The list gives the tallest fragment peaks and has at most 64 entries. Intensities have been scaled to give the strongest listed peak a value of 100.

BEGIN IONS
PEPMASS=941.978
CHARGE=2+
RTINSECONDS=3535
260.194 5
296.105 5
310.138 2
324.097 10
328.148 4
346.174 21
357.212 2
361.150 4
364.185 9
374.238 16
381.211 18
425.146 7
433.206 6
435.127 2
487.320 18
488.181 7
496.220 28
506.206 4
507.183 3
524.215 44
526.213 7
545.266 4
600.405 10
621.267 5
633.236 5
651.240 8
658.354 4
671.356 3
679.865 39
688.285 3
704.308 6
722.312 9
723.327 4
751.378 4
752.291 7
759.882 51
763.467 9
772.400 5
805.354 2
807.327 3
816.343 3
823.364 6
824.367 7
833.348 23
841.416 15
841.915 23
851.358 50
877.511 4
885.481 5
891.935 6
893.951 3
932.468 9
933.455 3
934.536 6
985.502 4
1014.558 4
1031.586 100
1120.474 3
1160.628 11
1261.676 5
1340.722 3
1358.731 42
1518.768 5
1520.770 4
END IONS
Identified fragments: no ion series assigned
Peptide: no peptide assigned
Measured neutral mass: 1881.941 Da

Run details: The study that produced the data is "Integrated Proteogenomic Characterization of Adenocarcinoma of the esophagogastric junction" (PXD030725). The material is from Homo sapiens. Proteomic and phosphoproteomic profiling of esophagogastric junction adenocarcinoma tumors and paired normal adjacent tissues from patients. The design supports tumor versus normal adjacent tissue comparisons and comparison of proteomic subtypes among tumors. Experimental condition: material: esophagogastric junction tissue. Digestion enzyme: trypsin. Spectra were acquired on autoflex.